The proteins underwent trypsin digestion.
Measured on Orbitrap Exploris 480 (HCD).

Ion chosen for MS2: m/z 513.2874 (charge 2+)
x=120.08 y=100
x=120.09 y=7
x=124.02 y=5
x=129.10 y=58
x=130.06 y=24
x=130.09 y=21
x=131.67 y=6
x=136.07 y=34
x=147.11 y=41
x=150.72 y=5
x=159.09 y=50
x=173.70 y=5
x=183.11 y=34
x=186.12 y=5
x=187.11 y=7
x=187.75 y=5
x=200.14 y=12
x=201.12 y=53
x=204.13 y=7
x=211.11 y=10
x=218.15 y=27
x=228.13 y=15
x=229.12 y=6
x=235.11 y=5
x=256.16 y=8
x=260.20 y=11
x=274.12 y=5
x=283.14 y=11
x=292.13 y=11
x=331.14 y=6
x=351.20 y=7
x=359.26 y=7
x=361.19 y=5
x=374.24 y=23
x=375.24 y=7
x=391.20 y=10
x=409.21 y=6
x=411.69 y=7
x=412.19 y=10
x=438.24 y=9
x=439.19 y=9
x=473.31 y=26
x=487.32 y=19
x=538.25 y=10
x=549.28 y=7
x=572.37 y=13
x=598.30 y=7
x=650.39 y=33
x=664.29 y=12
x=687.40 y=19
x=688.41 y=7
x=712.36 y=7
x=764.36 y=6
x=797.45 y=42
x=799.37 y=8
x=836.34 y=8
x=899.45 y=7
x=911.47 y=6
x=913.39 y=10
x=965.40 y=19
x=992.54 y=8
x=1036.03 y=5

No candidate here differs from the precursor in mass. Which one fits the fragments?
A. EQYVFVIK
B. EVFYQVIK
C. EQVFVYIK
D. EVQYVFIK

B, peptide EVFYQVIK.

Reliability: 99%
Annotation: imm. F at 120.08; y1-H2O+ at 129.10; a2+ at 201.12; y6+ at 797.45; y1+ at 147.11; imm. Y at 136.07; y5+ at 650.39; y1-NH3+ at 130.09; y4+ at 487.32; y2+ at 260.20; YQV internal at 391.20; b2-H2O+ at 211.11; FYQ internal at 439.19; y3+ at 359.26; b2+ at 229.12